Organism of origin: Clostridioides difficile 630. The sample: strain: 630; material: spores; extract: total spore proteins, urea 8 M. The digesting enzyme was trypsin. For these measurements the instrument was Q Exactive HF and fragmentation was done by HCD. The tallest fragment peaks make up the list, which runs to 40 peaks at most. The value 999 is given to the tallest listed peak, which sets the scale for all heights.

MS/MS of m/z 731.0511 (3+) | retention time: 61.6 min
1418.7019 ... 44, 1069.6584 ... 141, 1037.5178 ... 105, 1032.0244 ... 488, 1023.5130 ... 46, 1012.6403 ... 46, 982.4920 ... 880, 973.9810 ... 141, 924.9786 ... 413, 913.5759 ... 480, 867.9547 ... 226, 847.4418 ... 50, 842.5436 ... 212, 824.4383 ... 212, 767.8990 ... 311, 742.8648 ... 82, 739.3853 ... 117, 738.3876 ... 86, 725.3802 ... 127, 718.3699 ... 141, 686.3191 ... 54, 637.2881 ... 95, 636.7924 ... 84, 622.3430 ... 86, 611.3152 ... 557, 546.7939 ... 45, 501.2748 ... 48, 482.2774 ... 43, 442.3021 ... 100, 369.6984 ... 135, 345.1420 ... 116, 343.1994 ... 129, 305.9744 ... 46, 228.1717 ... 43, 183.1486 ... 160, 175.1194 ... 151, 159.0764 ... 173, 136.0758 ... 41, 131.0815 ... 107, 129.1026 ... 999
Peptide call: KVDNSLVVDEEVIEQYRR
Estimated probability: 99%
Close rivals: none close
Elemental formula: C94H155N27O33; Error: +1.6 ppm; Share of listed intensity explained: 55%; Bond coverage: 12 of 17; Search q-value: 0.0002; Protein: D-proline reductase proprotein prdA (prdA, Q17ZY9); Protein positions: 342-359; Residues whose order the peaks leave open: V8-D9, V12-E14, Q15-R17
Marked peaks:
982.4920  y16 2+
611.3152  y9 2+
1032.0244  y17 2+
924.9786  y15 2+
767.8990  y12 2+
867.9547  y14 2+
824.4383  y13 2+
175.1194  y1
718.3699  y11 2+
973.9810  y16-NH3 2+
343.1994  b3
725.3802  prec-NH3 3+
622.3430  y4
847.4418  y6-NH3
1023.5130  y17-NH3 2+
546.7939  y8 2+
1418.7019  y11-NH3
228.1717  b2
482.2774  y7 2+
136.0758  immonium Y